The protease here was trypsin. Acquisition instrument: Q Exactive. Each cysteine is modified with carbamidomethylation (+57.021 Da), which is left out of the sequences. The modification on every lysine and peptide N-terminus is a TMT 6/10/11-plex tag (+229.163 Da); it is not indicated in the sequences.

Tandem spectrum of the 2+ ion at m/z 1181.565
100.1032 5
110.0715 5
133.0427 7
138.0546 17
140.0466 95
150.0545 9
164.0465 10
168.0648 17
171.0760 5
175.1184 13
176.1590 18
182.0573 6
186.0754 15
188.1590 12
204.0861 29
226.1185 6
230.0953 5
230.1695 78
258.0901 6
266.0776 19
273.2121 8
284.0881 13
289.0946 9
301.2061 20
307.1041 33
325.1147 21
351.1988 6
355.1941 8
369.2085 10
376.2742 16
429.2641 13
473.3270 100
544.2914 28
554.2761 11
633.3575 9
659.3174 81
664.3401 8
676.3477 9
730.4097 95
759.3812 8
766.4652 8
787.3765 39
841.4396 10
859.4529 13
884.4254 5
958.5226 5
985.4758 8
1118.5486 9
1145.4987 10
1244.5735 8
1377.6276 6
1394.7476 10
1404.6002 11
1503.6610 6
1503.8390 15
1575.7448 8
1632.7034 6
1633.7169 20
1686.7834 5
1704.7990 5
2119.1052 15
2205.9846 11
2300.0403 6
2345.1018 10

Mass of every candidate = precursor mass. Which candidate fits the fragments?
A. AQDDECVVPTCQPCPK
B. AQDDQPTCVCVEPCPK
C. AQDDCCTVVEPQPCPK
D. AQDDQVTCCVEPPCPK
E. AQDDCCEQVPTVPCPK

B, AQDDQPTCVCVEPCPK.

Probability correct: 99%
Assignments: 473.3270 = y2, 730.4097 = y4, 659.3174 = b4, 230.1695 = tag ion, 787.3765 = b5, 544.2914 = b3, 301.2061 = b1, 376.2742 = y1, 429.2641 = b2, 859.4529 = y5, 1404.6002 = b10, 841.4396 = y5-H2O, 1145.4987 = b8, 633.3575 = y3, 1118.5486 = y7, 1575.7448 = y11, 985.4758 = b7, 273.2121 = a1, 1244.5735 = b9, 759.3812 = a5, 133.0427 = imm. C(cam), 258.0901 = int(PC), 226.1185 = int(QP), 1503.6610 = b11, 1632.7034 = b12, 230.0953 = int(PC-CO), 884.4254 = b6, 1686.7834 = y12-NH3, 958.5226 = y6